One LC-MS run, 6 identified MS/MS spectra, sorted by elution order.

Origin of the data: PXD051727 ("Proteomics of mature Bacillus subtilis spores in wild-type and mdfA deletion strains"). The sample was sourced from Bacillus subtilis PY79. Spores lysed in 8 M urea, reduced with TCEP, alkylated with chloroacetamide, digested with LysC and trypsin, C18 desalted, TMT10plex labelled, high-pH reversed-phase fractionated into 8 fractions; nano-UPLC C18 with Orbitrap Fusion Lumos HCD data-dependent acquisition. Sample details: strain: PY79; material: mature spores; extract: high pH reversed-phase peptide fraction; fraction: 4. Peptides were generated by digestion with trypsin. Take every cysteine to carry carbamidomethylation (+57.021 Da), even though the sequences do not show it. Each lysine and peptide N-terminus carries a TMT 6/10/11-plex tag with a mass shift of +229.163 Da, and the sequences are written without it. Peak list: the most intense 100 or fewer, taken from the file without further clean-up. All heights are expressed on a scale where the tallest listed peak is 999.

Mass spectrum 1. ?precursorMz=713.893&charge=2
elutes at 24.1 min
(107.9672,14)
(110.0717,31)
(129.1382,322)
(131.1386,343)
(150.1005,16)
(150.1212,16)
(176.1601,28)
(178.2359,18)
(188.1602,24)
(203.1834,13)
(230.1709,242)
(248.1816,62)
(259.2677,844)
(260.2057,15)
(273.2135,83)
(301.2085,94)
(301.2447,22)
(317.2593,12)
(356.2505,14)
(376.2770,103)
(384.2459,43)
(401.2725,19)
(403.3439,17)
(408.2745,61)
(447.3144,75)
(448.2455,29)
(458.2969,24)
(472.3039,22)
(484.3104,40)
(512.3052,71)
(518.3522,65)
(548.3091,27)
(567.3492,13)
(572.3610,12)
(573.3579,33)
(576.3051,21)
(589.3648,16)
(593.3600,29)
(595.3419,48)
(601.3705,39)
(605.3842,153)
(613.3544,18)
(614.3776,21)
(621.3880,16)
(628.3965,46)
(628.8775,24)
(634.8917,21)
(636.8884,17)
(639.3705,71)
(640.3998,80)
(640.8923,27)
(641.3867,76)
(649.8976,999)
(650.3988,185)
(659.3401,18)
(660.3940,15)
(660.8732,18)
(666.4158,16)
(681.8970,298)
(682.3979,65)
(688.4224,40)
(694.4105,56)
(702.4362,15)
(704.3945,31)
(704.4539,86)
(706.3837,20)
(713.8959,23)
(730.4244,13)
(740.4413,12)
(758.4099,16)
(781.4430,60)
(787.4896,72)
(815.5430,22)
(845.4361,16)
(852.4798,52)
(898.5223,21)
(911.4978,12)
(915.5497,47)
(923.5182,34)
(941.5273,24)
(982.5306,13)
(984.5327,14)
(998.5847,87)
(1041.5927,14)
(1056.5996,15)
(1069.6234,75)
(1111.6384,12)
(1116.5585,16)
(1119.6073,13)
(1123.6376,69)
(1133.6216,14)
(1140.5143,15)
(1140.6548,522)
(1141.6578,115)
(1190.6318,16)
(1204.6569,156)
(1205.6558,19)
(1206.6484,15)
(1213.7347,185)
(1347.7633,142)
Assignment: AM[Oxidation]QM[Oxidation]VSAAK 0.90
Source protein: ATP synthase gamma chain (atpG, P37810); Protein's organism: Bacillus subtilis; Measured neutral mass: 1425.771 Da
Identified fragments: 376.2770 is y1 | 447.3144 is y2 | 518.3522 is y3 | 605.3842 is y4 | 704.4539 is y5 | 301.2085 is b1 | 448.2455 is b2 | 576.3051 is b3 | 787.4896 is y6-CH4SO | 915.5497 is y7-CH4SO | 384.2459 is b2-CH4SO | 512.3052 is b3-CH4SO | 659.3401 is b4-CH4SO | 758.4099 is b5-CH4SO | 273.2135 is a1 | 548.3091 is a3 | 681.8970 is precursor-CH4SO++ | 713.8959 is precursor++ | 230.1709 is tag ion | 129.1382 is tag reporter | 131.1386 is tag reporter | 682.3979 is precursor-CH4SO++ 13C

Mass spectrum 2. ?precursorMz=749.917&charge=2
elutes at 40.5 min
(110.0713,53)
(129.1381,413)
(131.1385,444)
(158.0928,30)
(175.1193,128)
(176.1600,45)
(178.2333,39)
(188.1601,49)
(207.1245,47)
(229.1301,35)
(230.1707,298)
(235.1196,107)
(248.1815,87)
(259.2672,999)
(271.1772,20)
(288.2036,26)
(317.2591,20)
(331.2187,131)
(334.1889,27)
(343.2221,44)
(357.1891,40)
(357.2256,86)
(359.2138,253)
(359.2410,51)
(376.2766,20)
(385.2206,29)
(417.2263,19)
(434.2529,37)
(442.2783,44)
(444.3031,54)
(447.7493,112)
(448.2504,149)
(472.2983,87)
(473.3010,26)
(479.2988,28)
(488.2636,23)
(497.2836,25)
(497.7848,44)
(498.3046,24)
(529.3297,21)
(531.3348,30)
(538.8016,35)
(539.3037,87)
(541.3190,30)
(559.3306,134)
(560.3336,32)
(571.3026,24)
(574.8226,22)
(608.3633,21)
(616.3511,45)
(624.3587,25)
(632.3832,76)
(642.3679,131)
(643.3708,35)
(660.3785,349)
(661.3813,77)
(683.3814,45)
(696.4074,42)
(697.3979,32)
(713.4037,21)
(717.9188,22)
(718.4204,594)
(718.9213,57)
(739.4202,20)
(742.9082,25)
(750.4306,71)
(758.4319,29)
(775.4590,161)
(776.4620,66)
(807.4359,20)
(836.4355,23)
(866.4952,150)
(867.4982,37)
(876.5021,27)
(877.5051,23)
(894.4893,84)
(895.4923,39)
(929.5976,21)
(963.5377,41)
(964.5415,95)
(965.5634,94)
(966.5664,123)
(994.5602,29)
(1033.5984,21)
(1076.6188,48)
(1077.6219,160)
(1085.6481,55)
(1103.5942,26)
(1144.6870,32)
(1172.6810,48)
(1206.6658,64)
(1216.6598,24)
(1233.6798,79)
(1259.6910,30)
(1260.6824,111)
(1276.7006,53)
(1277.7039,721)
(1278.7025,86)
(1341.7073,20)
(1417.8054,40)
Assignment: ELSTPHVM[Oxidation]ALR 0.99
Source protein: Calcium-transporting ATPase (yloB, O34431); Protein's organism: Bacillus subtilis; Measured neutral mass: 1497.819 Da
Identified fragments: 175.1193 is y1 | 288.2036 is y2 | 359.2410 is y3 | 359.2138 is b1 | 472.2983 is b2 | 559.3306 is b3 | 660.3785 is b4 | 894.4893 is b6 | 447.7493 is b6++ | 497.2836 is b7++ | 158.0928 is y1-NH3 | 271.1772 is y2-NH3 | 442.2783 is y4-CH4SO | 488.2636 is y4-H2O | 775.4590 is y7-CH4SO | 876.5021 is y8-CH4SO | 963.5377 is y9-CH4SO | 1076.6188 is y10-CH4SO | 541.3190 is b3-H2O | 642.3679 is b4-H2O | 739.4202 is b5-H2O | 331.2187 is a1 | 444.3031 is a2 | 531.3348 is a3 | 632.3832 is a4 | 866.4952 is a6 | 717.9188 is precursor-CH4SO++ | 334.1889 is int. PHV | 110.0713 is Imm-H | 230.1707 is tag ion | 129.1381 is tag reporter | 131.1385 is tag reporter | 473.3010 is b2 13C | 560.3336 is b3 13C | 643.3708 is b4-H2O 13C | 661.3813 is b4 13C | 776.4620 is y7-CH4SO 13C | 867.4982 is a6 13C | 877.5051 is y8-CH4SO 13C | 895.4923 is b6 13C

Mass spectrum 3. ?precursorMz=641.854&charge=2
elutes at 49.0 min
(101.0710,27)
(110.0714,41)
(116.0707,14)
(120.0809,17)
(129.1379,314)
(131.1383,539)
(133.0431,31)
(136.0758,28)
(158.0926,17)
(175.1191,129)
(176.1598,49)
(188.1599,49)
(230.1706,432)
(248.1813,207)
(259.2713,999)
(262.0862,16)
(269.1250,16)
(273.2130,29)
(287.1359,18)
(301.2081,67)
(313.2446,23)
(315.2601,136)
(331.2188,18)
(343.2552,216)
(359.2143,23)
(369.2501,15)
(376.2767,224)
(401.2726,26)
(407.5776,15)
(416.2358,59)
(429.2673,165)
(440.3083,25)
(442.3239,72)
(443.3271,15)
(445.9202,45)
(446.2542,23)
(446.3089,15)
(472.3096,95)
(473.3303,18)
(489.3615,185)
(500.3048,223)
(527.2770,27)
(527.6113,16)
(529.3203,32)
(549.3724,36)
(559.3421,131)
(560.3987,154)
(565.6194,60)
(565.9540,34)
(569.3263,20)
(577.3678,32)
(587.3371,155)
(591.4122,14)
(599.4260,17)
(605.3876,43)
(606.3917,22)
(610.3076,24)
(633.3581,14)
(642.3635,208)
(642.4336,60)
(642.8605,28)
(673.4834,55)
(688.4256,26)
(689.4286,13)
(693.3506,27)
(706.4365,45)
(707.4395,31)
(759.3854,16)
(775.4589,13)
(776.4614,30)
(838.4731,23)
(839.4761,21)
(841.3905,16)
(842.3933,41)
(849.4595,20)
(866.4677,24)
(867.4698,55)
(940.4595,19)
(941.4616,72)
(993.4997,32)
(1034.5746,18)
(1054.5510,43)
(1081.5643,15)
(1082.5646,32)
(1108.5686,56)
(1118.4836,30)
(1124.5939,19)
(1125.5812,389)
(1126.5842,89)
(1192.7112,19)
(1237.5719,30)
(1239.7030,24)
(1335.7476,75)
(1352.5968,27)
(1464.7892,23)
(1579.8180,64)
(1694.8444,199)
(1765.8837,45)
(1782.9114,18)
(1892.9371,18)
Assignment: LVYTCIER 0.90
Source protein: Argininosuccinate lyase (argH, O34858); Protein's organism: Bacillus subtilis; Measured neutral mass: 1281.693 Da
Identified fragments: 175.1191 is y1 | 841.3905 is y6 | 940.4595 is y7 | 343.2552 is b1 | 442.3239 is b2 | 605.3876 is b3 | 706.4365 is b4 | 866.4677 is b5 | 158.0926 is y1-NH3 | 287.1359 is y2-NH3 | 688.4256 is b4-H2O | 315.2601 is a1 | 838.4731 is a5 | 133.0431 is Imm-C(cam) | 136.0758 is Imm-Y | 230.1706 is tag ion | 129.1379 is tag reporter | 131.1383 is tag reporter | 443.3271 is b2 13C | 606.3917 is b3 13C | 689.4286 is b4-H2O 13C | 707.4395 is b4 13C | 839.4761 is a5 13C

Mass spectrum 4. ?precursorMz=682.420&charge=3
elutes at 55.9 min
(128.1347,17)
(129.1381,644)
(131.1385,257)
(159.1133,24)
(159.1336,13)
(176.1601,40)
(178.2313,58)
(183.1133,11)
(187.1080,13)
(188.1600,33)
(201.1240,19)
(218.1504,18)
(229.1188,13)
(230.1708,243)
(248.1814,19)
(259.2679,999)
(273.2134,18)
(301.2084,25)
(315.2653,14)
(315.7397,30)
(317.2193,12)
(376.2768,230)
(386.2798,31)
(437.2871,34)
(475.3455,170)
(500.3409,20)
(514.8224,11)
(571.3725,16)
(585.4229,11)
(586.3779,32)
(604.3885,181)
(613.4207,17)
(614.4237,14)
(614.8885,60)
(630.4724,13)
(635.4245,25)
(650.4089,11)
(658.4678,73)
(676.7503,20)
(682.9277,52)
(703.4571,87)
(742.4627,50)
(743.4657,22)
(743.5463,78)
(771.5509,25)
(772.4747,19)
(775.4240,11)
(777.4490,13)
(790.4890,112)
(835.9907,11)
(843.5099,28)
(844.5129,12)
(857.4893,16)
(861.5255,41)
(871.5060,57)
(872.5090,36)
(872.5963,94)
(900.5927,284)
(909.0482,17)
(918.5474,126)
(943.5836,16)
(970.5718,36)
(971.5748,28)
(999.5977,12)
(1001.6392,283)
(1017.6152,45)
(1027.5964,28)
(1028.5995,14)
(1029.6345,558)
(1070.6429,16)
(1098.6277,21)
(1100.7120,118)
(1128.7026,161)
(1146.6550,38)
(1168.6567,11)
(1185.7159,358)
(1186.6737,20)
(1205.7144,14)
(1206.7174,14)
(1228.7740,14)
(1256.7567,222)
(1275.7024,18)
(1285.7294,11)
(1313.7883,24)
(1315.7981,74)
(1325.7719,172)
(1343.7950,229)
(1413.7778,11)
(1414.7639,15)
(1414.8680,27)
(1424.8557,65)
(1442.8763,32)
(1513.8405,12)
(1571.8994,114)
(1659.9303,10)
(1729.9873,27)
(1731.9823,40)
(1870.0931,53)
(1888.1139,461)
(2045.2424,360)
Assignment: KALEQLNEREK 0.90
Source protein: RNA polymerase sigma-E factor (sigE, P06222); Protein's organism: Bacillus subtilis; Measured neutral mass: 2044.238 Da
Identified fragments: 376.2768 is y1 | 658.4678 is b2 | 771.5509 is b3 | 386.2798 is b3++ | 900.5927 is b4 | 571.3725 is b6++ | 630.4724 is a2 | 872.5963 is a4 | 2045.2424 is precursor | 230.1708 is tag ion | 128.1347 is tag reporter | 129.1381 is tag reporter | 131.1385 is tag reporter

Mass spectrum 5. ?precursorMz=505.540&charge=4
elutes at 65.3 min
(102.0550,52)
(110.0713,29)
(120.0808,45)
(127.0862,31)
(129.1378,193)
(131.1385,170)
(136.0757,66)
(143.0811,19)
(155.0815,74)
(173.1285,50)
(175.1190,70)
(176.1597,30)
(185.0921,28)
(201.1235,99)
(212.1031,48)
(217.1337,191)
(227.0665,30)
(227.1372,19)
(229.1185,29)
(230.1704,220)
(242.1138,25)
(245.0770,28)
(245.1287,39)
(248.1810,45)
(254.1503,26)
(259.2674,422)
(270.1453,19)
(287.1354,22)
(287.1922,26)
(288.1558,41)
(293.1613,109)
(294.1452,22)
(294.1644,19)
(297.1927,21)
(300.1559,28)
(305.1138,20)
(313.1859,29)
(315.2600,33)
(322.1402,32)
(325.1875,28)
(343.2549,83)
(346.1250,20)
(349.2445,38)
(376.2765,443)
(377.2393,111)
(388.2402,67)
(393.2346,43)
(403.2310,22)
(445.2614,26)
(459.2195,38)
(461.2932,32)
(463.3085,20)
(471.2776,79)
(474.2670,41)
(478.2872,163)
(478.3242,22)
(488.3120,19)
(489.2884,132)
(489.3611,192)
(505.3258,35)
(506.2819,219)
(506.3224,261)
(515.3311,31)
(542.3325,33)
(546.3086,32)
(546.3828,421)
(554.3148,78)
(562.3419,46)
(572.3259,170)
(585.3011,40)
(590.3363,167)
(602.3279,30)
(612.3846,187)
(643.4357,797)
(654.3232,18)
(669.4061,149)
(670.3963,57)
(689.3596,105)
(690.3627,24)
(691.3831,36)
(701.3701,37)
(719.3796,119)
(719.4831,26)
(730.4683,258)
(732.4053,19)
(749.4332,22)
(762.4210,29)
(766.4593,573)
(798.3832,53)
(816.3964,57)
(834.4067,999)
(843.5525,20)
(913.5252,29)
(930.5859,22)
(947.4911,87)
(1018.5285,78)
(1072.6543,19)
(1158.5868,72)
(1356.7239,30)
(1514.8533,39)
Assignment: GTTTEDIAASISPGLK 0.99
Source protein: Threonine--tRNA ligase 1 (thrS, P18255); Protein's organism: Bacillus subtilis; Measured neutral mass: 2018.131 Da
Identified fragments: 376.2765 is y1 | 489.3611 is y2 | 546.3828 is y3 | 643.4357 is y4 | 730.4683 is y5 | 843.5525 is y6 | 930.5859 is y7 | 1072.6543 is y9 | 287.1922 is b1 | 388.2402 is b2 | 489.2884 is b3 | 590.3363 is b4 | 719.3796 is b5 | 834.4067 is b6 | 947.4911 is b7 | 1018.5285 is b8 | 471.2776 is b3-H2O | 572.3259 is b4-H2O | 701.3701 is b5-H2O | 816.3964 is b6-H2O | 1158.5868 is b10-H2O | 461.2932 is a3 | 562.3419 is a4 | 691.3831 is a5 | 127.0862 is int. PG-CO | 143.0811 is int. AA | 155.0815 is int. PG | 173.1285 is int. SI-CO | 185.0921 is int. SP | 201.1235 is int. SI | 227.0665 is int. ED-H2O | 229.1185 is int. DI | 242.1138 is int. SPG | 245.0770 is int. ED | 270.1453 is int. SIS-H2O | 288.1558 is int. SIS | 300.1559 is int. DIA | 346.1250 is int. TED | 102.0550 is Imm-E | 230.1704 is tag ion | 129.1378 is tag reporter | 131.1385 is tag reporter

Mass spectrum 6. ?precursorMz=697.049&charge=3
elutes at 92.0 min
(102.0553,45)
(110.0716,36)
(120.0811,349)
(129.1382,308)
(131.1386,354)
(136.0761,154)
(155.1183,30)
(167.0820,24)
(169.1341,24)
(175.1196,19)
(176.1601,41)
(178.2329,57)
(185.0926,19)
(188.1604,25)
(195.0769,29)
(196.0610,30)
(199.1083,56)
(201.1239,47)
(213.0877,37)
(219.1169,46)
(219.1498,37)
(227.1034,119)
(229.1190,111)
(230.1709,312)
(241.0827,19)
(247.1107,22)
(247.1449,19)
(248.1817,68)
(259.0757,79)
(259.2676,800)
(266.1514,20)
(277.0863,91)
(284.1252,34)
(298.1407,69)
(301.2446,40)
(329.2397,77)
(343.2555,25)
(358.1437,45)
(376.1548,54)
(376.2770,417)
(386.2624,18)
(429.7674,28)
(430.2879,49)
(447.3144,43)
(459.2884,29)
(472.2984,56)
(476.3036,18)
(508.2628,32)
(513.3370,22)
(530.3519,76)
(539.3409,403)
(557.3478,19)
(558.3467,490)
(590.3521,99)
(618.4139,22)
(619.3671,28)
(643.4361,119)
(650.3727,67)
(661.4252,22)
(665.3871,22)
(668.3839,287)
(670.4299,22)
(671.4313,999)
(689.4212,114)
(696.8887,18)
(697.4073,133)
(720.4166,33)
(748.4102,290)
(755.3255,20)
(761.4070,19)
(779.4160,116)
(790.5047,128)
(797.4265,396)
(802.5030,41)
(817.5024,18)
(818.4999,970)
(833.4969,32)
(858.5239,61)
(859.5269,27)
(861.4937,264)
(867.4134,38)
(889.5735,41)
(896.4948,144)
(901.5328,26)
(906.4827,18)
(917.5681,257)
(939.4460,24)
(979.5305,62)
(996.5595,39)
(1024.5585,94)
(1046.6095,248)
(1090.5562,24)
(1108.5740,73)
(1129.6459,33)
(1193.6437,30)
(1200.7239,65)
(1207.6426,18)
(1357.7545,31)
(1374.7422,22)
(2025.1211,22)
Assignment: VTQLFVEM[Oxidation]VEEYK 0.99
Source protein: Pyridoxal 5'-phosphate synthase subunit PdxT (pdxT, P37528); Protein's organism: Bacillus subtilis; Measured neutral mass: 2088.125 Da
Identified fragments: 376.2770 is y1 | 539.3409 is y2 | 668.3839 is y3 | 797.4265 is y4 | 896.4948 is y5 | 329.2397 is b1 | 430.2879 is b2 | 558.3467 is b3 | 671.4313 is b4 | 818.4999 is b5 | 917.5681 is b6 | 1046.6095 is b7 | 1193.6437 is b8 | 650.3727 is y3-H2O | 779.4160 is y4-H2O | 979.5305 is y6-CH4SO | 1108.5740 is y7-CH4SO | 1207.6426 is y8-CH4SO | 1129.6459 is b8-CH4SO | 1357.7545 is b10-CH4SO | 301.2446 is a1 | 530.3519 is a3 | 643.4361 is a4 | 790.5047 is a5 | 889.5735 is a6 | 201.1239 is int. VE-CO | 219.1169 is int. M[Oxidation]V-CO | 219.1498 is int. FV-CO | 229.1190 is int. VE | 247.1107 is int. M[Oxidation]V | 247.1449 is int. FV | 259.0757 is int. EM[Oxidation]-H2O | 277.0863 is int. EM[Oxidation] | 358.1437 is int. VEM[Oxidation]-H2O | 376.1548 is int. VEM[Oxidation] | 102.0553 is Imm-E | 120.0811 is Imm-F | 136.0761 is Imm-Y | 230.1709 is tag ion | 129.1382 is tag reporter | 131.1386 is tag reporter